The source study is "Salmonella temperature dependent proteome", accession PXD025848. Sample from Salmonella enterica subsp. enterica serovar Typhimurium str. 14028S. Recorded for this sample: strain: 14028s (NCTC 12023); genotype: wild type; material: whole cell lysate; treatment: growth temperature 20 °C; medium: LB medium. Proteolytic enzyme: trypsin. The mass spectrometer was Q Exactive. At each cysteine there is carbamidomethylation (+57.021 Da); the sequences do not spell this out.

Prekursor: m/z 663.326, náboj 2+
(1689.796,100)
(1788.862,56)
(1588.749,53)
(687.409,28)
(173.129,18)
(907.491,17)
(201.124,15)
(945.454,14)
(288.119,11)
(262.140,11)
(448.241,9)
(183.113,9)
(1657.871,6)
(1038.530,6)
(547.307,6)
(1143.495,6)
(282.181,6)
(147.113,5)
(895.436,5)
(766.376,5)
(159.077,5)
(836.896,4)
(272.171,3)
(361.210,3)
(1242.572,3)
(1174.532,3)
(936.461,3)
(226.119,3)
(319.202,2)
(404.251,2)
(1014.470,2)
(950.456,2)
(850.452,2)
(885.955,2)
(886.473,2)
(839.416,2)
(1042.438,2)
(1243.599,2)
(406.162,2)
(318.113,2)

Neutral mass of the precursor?
Take the m/z, subtract 1.00728, multiply what remains by 2, and you get 1324.637 Da.

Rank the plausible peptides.
TGEMGYPSALTAK
P(correct): 99%

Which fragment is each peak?
y1+ 147.11
b2+ 159.08
y2-NH3+ 201.12
b3+ 288.12
int(GEM) 318.11
y3+ 319.20
y7+ 687.41
y9+ 907.49
y10+ 1038.53

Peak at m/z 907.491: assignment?
m/z 907.491 is labelled y9+, which refers to the last 9 residues (GYPSALTAK), charge 1+.

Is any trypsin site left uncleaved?
Missed cleavages: none.

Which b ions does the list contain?
b2 and b3.